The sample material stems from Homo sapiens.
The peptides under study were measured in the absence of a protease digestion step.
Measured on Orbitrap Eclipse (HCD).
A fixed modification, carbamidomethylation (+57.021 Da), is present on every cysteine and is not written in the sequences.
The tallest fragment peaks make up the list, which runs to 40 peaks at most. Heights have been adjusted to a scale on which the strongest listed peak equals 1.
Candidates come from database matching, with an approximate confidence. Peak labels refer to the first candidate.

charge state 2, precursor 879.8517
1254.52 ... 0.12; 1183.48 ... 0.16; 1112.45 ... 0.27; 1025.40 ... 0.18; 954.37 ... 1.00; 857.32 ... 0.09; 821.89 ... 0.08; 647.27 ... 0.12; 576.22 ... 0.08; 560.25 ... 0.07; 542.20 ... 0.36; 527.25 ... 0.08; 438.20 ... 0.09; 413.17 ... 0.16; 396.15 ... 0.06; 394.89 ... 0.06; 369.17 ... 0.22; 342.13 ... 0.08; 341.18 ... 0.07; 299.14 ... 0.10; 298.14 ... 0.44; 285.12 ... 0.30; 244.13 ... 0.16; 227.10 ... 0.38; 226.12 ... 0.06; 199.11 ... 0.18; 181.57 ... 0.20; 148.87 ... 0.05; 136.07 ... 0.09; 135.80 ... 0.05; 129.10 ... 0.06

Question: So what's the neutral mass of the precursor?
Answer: 1757.689 Da. Working: subtract the proton mass 1.00728 from the m/z, then multiply by 2.

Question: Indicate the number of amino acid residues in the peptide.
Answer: It contains 17 residues.

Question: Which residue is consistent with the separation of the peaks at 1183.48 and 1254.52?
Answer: The match is alanine (A): gap 71.04, residue mass 71.04.

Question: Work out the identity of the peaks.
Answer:
285.12  y2+ +HE
542.20  y4+ +PC
857.32  y8+
954.37  y9+ +P
1025.40  y10+ +A
1112.45  y11+ +S
1183.48  y12+ +A
1254.52  y13+ +A
576.22  b5+
647.27  b6+ +A
199.11  int PE-CO
226.12  int APG
227.10  int PE
298.14  int PEA
299.14  int PGSG
527.25  int PEAASA
136.07  Imm-Y

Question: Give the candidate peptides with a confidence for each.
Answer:
1. YDPEAASAPGSGNPCHE [0.99]

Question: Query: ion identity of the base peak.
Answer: The m/z 954.37 peak is y9+, meaning the last 9 residues (PGSGNPCHE), charge 1+.

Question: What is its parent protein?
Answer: Dermcidin (DCD, P81605), residues 20 to 36.

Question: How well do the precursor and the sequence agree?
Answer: The calculated value is m/z 879.8548, and the resulting error is -3.6 ppm.